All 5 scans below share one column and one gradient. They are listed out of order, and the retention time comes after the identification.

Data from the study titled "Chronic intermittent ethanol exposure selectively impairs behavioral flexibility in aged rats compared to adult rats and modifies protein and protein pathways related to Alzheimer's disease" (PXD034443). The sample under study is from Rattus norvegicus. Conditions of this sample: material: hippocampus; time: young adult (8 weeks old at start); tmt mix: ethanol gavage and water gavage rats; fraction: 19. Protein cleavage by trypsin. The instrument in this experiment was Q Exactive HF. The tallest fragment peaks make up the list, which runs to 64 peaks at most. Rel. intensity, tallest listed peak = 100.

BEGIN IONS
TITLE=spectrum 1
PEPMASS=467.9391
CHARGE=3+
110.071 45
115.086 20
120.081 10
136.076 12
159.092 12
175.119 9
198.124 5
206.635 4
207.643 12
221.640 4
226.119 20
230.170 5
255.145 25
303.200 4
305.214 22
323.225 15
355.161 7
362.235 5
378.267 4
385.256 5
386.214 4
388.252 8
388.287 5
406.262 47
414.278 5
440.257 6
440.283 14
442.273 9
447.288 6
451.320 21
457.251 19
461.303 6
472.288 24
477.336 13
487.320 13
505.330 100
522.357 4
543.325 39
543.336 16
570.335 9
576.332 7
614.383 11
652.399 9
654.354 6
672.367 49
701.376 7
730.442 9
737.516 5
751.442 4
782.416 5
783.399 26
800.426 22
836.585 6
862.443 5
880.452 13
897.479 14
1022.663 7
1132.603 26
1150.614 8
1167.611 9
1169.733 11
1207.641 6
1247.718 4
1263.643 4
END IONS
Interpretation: [TMTpro]-TVPQEASLPR [0.99]
Assignments:
175.119	y1
385.256	y3
472.288	y4
543.325	y5
672.367	y6
800.426	y7
897.479	y8
406.262	b1
505.330	b2
730.442	b4
255.145	y2-NH3
654.354	y6-H2O
782.416	y7-H2O
783.399	y7-NH3
880.452	y8-NH3
487.320	b2-H2O
378.267	a1
477.336	a2
198.124	internal PQ-CO
226.119	internal PQ
355.161	internal PQE
305.214	whole tag
Retention time: 44.3 min

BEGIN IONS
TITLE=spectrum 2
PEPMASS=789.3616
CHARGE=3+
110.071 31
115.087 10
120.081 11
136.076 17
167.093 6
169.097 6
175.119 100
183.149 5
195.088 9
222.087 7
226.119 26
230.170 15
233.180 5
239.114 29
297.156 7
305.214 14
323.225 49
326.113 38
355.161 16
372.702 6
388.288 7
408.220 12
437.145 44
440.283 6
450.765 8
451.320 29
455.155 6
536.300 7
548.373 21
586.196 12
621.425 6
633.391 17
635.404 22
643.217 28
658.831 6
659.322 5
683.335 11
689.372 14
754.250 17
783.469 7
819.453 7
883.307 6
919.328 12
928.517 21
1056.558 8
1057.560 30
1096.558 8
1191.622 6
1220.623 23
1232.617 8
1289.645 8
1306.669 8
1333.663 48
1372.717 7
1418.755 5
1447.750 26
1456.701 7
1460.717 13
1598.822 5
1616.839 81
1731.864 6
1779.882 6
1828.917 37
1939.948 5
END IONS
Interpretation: [TMTpro]-THNSALEYNIFEGMEC[Trioxidation]R [0.90]
Assignments:
175.119	y1
326.113	y2
455.155	y3
586.196	y4
643.217	y5
919.328	y7
372.702	b4 2+
408.220	b5 2+
928.517	b6
1057.560	b7
1220.623	b8
1447.750	b10
437.145	y3-H2O
754.250	y6-H2O
658.831	b9-H2O 2+
659.322	b9-NH3 2+
110.071	imm. H
120.081	imm. F
136.076	imm. Y
305.214	whole tag
Retention time: 64.3 min

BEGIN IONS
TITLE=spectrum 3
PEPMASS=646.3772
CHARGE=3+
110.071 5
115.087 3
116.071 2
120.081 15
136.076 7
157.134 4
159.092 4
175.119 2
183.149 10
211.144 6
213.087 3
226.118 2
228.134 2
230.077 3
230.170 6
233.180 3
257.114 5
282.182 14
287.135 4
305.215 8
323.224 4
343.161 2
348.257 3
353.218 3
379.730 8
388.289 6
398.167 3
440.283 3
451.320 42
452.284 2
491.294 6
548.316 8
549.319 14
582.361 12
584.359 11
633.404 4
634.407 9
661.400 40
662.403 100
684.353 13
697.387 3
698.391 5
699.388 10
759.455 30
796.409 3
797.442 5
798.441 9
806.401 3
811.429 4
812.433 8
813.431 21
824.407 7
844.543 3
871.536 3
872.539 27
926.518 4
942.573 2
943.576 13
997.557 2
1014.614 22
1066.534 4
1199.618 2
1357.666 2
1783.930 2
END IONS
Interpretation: [TMTpro]-WGLPIAAINDMK[TMTpro] [0.99]
Assignments:
451.320	y1
582.361	y2
697.387	y3
811.429	y4
491.294	b1
548.316	b2
661.400	b3
871.536	b5
942.573	b6
633.404	a3
282.182	internal PIA
343.161	internal IND
353.218	internal PIAA
159.092	imm. W
305.215	whole tag
Retention time: 93.8 min

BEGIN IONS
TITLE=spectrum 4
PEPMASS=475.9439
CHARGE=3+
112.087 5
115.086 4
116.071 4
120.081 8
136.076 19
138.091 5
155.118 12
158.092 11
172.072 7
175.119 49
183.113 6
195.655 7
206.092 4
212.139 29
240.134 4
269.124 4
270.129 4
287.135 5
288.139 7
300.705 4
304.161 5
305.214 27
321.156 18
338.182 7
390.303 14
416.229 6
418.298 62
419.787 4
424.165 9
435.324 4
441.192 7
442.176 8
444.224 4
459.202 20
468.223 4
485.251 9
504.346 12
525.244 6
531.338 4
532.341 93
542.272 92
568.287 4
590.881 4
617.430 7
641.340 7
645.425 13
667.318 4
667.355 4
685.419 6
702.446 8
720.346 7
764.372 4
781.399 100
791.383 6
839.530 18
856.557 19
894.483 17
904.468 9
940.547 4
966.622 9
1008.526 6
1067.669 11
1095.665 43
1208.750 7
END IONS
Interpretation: [TMTpro]-LNLGT[Dehydrated]VGFYR [0.90]
Assignments:
175.119	y1
338.182	y2
485.251	y3
542.272	y4
641.340	y5
781.399	y7
894.483	y8
1008.526	y9
418.298	b1
532.341	b2
645.425	b3
702.446	b4
158.092	y1-NH3
321.156	y2-NH3
468.223	y3-NH3
525.244	y4-NH3
764.372	y7-NH3
685.419	b4-NH3
390.303	a1
504.346	a2
617.430	a3
155.118	internal T[Dehydrated]V-CO
183.113	internal T[Dehydrated]V
240.134	internal GT[Dehydrated]V
112.087	imm. R-NH3
120.081	imm. F
136.076	imm. Y
305.214	whole tag
Retention time: 77.1 min

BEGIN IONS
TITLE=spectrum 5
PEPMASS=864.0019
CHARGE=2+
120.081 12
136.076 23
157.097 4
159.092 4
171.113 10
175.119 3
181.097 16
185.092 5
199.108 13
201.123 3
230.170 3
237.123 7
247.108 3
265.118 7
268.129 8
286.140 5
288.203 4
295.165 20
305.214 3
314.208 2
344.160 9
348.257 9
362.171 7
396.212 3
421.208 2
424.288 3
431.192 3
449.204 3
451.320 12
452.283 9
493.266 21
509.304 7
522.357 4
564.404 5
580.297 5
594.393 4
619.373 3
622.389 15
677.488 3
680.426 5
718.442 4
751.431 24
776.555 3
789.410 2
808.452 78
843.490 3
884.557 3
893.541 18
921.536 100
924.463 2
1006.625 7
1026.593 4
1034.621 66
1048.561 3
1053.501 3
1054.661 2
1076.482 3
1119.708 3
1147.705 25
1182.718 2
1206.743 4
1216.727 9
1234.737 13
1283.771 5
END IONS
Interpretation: [TMTpro]-FGLEGLLLSPTYL [0.99]
Assignments:
295.165	y2
396.212	y3
493.266	y4
580.297	y5
452.283	b1
509.304	b2
622.389	b3
751.431	b4
808.452	b5
921.536	b6
1034.621	b7
1147.705	b8
1234.737	b9
1216.727	b9-H2O
424.288	a1
594.393	a3
893.541	a6
1006.625	a7
1119.708	a8
1206.743	a9
157.097	internal SP-CO
171.113	internal GL
181.097	internal PT-H2O
185.092	internal SP
199.108	internal PT
201.123	internal LS
237.123	internal TY-CO
247.108	internal TY-H2O
265.118	internal TY
268.129	internal SPT-H2O
286.140	internal SPT
314.208	internal LLS
344.160	internal PTY-H2O
362.171	internal PTY
449.204	internal SPTY
120.081	imm. F
136.076	imm. Y
305.214	whole tag
Retention time: 108.0 min